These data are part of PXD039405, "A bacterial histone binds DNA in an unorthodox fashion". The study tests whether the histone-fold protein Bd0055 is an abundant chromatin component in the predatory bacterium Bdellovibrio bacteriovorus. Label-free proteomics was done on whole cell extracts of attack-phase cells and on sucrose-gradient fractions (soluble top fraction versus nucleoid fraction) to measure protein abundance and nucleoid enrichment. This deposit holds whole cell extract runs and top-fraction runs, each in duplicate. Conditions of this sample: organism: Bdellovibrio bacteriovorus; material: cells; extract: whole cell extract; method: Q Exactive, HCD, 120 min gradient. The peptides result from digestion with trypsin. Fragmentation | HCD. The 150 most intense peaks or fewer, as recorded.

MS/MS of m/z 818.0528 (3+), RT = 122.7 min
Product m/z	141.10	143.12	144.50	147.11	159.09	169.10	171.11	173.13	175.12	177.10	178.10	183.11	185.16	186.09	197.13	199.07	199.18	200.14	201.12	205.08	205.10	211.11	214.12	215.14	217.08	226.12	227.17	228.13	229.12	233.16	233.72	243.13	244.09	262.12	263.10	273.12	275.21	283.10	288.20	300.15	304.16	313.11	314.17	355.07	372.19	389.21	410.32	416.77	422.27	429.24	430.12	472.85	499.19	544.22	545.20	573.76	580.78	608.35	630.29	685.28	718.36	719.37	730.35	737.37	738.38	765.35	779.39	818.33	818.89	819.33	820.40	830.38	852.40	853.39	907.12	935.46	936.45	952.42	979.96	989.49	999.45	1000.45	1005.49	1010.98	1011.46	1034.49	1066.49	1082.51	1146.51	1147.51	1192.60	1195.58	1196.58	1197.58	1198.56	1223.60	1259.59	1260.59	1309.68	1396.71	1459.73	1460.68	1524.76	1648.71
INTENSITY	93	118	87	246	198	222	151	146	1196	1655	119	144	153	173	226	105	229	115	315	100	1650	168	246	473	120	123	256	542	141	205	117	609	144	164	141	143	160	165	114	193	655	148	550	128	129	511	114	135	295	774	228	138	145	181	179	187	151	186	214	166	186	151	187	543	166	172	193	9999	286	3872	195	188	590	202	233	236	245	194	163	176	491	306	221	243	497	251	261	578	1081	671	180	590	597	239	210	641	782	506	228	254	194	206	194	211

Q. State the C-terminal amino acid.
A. Lysine (K).

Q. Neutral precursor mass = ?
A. From (m/z − 1.00728) × 3 we get 2451.137 Da.

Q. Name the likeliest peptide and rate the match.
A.
- GFVQGNFDQSLLFM(+15.99)DEADFKK (98%)

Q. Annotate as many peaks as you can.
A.
177.10	a2
205.10	b2
1146.51	y9
1259.59	y10
1147.51	y9 isotope
304.16	b3
852.40	y7
1082.51	y9-CH4SO
737.37	y6
1260.59	y10 isotope
999.45	y8
1000.45	y8 isotope
422.27	y3
1066.49	y18-NH3++
147.11	y1
1010.98	y17++
630.29	y10++
1459.73	y12
730.35	y12++
573.76	y9++
608.35	y5
738.38	y6 isotope
275.21	y2
178.10	a2 isotope